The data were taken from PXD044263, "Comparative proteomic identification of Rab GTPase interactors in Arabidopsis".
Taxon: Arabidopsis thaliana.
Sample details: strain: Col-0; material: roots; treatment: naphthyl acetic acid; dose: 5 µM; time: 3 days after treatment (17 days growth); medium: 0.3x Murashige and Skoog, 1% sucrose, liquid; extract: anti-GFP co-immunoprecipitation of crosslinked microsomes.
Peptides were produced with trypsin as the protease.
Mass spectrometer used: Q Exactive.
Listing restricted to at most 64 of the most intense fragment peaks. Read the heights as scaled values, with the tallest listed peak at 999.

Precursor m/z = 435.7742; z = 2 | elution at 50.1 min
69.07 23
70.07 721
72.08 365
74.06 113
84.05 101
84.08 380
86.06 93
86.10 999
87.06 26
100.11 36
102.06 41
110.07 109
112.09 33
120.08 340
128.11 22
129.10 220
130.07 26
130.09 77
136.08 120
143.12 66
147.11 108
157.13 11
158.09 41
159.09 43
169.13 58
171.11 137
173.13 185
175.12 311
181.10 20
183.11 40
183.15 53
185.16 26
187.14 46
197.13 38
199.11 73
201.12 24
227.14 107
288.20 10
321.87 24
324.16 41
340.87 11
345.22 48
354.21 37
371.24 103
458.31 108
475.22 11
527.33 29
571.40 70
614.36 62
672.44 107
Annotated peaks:
175.12 → y1 +R
288.20 → y2 +L
345.22 → y3 +G
458.31 → y4 +L
571.40 → y5 +I
672.44 → y6 +T
199.11 → b2 +TP
158.09 → y1-NH3
181.10 → b2-H2O
74.06 → a1
171.11 → a2
70.07 → immonium P
86.10 → immonium L/I
112.09 → immonium R-NH3
Hits:
#1 TPTILGLR (0.99)
Mods: none
Calculated mass: 869.5335 Da
Mass error: +0.5 ppm
Bonds covered: 6 of 7
Neutral mass: 869.534 Da